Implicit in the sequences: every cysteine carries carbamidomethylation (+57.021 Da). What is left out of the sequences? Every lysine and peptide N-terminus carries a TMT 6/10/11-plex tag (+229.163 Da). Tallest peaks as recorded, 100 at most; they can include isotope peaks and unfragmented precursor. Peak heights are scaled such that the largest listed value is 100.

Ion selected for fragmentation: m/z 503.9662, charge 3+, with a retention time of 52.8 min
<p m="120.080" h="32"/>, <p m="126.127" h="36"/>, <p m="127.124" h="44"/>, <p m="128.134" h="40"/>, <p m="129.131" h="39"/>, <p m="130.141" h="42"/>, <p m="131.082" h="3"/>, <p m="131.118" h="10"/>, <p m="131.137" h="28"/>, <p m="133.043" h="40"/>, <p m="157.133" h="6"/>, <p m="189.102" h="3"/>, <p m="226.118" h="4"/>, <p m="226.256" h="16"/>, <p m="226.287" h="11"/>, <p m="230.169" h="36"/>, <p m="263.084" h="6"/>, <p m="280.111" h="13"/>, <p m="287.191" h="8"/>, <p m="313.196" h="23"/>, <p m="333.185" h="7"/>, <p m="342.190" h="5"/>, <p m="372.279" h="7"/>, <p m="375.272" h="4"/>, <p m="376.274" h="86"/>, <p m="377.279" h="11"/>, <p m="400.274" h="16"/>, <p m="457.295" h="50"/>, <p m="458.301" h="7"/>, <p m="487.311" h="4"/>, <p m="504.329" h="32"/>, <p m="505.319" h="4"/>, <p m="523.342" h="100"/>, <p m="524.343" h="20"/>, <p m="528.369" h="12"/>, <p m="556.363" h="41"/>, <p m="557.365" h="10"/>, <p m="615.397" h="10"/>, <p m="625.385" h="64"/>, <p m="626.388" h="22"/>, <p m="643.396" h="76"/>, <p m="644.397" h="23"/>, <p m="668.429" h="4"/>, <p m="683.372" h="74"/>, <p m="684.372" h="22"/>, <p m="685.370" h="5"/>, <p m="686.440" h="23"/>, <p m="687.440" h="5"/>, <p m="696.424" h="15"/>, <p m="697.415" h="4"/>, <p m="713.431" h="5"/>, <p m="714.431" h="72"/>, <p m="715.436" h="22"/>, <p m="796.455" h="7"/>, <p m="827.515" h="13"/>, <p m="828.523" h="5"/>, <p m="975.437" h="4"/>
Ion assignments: 376.274: y1, 523.342: y2, 683.372: y3, 342.190: y3²⁺, 796.455: y4, 287.191: b1, 400.274: b2, 457.295: b3, 556.363: b4, 643.396: b5, 714.431: b6, 827.515: b7, 625.385: b5-H2O, 696.424: b6-H2O, 372.279: a2, 528.369: a4, 615.397: a5, 686.440: a6, 120.080: immonium F, 133.043: immonium C(cam), 230.169: cleaved tag, 126.127: reporter, 127.124: reporter, 128.134: reporter, 129.131: reporter, 130.141: reporter, 131.137: reporter, 377.279: y1 M+1, 458.301: b3 M+1, 524.343: y2 M+1, 557.365: b4 M+1, 626.388: b5-H2O M+1, 644.397: b5 M+1, 684.372: y3 M+1, 685.370: y3 M+2, 687.440: a6 M+1, 715.436: b6 M+1, 828.523: b7 M+1
Best candidate: GLGVSALCFK [firm, 99%]
Modified residues: only the fixed ones | Molecular formula: C63[13C]8H118N14[15N]2O17S | Explained intensity: 88% | Bond coverage: 9 of 9 | Protein: tRNA (34-2'-O)-methyltransferase regulator WDR6 (WDR6, Q9NNW5) | Organism: Homo sapiens | Measured neutral mass: 1508.877 Da | Residues whose order the peaks leave open: none

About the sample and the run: The sample comes from Homo sapiens. Sample details: strain: SaOS-2; material: osteosarcoma cells; tmt mix: MST4 overexpression and empty vector control, three replicates each. Protein cleavage by trypsin. The peptide ions were fragmented by HCD; the mass spectrometer was Orbitrap Fusion.